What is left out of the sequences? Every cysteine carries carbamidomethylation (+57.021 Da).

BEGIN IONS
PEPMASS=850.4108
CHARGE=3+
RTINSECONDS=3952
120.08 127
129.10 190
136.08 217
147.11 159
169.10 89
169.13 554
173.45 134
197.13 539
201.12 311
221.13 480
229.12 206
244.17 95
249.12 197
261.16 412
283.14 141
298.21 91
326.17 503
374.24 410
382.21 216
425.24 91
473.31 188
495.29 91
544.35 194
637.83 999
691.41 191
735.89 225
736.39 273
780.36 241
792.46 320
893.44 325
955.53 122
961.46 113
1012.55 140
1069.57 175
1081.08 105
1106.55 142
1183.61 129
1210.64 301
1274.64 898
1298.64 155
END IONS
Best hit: TFSTNSSVNAELDNGGYTFAVINK
Certainty: high, 99%
Calculated monoisotopic mass: 2548.2082 Da | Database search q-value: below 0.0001 | From protein: Outer membrane porin (SMUL_0636, A0AA86AJX8) | Protein positions: 188-211 | Organism: Sulfurospirillum multivorans | Order not shown by the fragments: T1-F2, S3-L12
Peaks accounted for: 120.08 is immonium F, 129.10 is y1-H2O, 136.08 is immonium Y, 147.11 is y1, 221.13 is a2, 249.12 is b2, 261.16 is y2, 374.24 is y3, 473.31 is y4, 544.35 is y5, 691.41 is y6, 792.46 is y7, 955.53 is y8, 1012.55 is y9, 1069.57 is y10, 1183.61 is y11, 1298.64 is y12
Probably co-isolated: DIPVPANVIIM(+15.99)DETR (2+, m/z 849.94): 229.12 is b2, 326.17 is b3, 425.24 is b4, 780.36 is y6, 893.44 is y7, 1106.55 is y9, 1274.64 is y11

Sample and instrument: The study covers Sulfurospirillum multivorans and Sulfurospirillum cavolei NBRC 109482. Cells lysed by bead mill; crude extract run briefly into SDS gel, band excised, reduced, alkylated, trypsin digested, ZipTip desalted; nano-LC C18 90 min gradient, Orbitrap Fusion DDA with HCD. Recorded for this sample: material: cells; extract: crude extract, short SDS gel cleanup. The proteins had been digested by trypsin. How were the spectra acquired? On Orbitrap Fusion, using HCD.